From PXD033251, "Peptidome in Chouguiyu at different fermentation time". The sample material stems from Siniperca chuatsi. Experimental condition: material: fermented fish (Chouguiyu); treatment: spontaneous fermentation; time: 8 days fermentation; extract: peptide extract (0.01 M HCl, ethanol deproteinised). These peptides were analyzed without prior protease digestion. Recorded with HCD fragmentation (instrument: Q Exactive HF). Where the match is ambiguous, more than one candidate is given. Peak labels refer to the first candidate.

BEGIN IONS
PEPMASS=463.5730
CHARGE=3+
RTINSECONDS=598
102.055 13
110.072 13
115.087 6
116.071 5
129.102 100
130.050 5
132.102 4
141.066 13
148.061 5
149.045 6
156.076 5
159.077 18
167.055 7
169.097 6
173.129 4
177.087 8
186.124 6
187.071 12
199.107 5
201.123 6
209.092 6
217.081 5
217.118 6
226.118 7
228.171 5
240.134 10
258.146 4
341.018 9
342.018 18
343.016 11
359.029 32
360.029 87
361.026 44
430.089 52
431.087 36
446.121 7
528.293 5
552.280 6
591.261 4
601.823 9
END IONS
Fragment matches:
y1	148.061
y5	591.261
y10²⁺	601.823
b2	187.071
y1-H2O	130.050
a2	159.077
a3	258.146
imm. E	102.055
Interpretation: GEVDRKLAEKDE [highly likely, 90%]
Modified residues: none
Molecular formula: C57H97N17O23
Theoretical neutral mass: 1387.6943 Da
Intensity explained: 11%
Backbone bonds with an ion: 3 of 11
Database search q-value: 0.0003
Measured neutral mass: 1387.697 Da